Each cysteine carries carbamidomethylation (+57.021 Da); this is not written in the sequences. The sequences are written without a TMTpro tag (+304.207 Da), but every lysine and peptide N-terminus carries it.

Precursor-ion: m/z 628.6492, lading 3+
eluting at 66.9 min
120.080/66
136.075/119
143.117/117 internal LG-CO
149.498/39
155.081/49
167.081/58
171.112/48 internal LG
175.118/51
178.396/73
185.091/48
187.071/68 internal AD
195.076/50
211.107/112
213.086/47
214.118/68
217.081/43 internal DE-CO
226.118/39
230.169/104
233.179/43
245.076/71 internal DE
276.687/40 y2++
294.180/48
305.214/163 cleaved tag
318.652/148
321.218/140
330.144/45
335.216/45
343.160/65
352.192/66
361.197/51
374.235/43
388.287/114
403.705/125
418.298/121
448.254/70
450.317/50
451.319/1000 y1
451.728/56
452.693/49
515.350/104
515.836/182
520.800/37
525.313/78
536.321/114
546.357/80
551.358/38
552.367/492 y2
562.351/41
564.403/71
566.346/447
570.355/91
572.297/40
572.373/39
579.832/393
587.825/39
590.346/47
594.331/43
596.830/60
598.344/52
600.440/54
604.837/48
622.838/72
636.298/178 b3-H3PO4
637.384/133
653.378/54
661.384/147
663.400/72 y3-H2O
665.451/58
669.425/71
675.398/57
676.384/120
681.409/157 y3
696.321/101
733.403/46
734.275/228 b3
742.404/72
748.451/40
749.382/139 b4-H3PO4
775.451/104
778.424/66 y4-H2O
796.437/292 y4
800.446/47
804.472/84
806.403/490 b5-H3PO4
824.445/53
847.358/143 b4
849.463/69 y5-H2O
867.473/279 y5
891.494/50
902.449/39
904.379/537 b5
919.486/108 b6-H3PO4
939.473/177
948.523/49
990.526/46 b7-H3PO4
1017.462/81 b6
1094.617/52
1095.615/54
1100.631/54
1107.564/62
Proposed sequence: S(ph)M(ox)DLGIADETK, 0.99
Modifications: phosphorylation on S1 and oxidation on M2
Molecular formula: C64[13C]14H133N14[15N]4O30PS
Calculated mass: 1882.9244 Da
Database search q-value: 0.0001
Organism: Homo sapiens
Order not fixed by the main ion series: S1-D3

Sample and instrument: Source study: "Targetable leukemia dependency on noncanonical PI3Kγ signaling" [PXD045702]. Taxonomy: Homo sapiens. Experimental condition: extract: phosphopeptide enrichment (Fe-NTA). Protein digestion was performed with trypsin. Acquired on Orbitrap Fusion Lumos with HCD.